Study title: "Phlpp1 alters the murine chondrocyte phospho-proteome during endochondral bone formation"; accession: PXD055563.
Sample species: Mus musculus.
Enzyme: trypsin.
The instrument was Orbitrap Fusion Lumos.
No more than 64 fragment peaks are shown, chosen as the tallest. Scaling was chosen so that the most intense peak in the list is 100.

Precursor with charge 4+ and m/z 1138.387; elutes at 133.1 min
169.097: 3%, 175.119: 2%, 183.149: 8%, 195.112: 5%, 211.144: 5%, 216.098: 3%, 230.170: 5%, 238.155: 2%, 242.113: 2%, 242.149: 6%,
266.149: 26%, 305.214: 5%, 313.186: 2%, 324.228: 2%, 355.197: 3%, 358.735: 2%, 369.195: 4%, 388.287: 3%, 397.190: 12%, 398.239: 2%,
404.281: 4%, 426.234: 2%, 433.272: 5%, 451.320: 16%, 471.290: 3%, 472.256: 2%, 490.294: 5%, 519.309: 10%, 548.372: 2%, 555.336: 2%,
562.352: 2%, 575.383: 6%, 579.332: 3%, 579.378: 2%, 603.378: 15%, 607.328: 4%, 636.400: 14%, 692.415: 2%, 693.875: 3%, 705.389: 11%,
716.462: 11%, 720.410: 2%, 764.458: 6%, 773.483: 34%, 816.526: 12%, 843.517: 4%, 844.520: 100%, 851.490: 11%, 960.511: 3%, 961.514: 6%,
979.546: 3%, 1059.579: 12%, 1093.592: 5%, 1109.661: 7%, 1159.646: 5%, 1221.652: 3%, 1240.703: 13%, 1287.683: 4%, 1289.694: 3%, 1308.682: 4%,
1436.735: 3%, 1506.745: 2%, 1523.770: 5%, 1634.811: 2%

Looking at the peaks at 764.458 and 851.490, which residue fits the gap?
Observed 87.032, residue mass 87.032, matched to serine (S).

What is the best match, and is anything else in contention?
[TMTpro]-QGLLGAPPAMPLLSGPALSTALLQLALQSQSQNQSQGQK[TMTpro]
Probability correct: 0.99
Not ruled out: nothing close

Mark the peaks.
451.320 -> y1 | 579.378 -> y2 | 636.400 -> y3 | 764.458 -> y4 | 851.490 -> y5 | 979.546 -> y6 | 1093.592 -> y7 | 1221.652 -> y8 | 1308.682 -> y9 | 1436.735 -> y10 | 1523.770 -> y11 | 433.272 -> b1 | 490.294 -> b2 | 603.378 -> b3 | 716.462 -> b4 | 773.483 -> b5 | 844.520 -> b6 | 1109.661 -> b9 | 1240.703 -> b10 | 562.352 -> y2-NH3 | 1506.745 -> y11-NH3 | 1634.811 -> y12-NH3 | 575.383 -> a3 | 816.526 -> a6 | 169.097 -> int AP | 183.149 -> int PL-CO | 195.112 -> int PP | 211.144 -> int PL | 216.098 -> int QS | 242.113 -> int SGP | 242.149 -> int LQ | 266.149 -> int APP | 313.186 -> int QLA | 324.228 -> int PLL | 355.197 -> int LSGP | 397.190 -> int PPAM | 607.328 -> int PPAMPL | 305.214 -> tag ion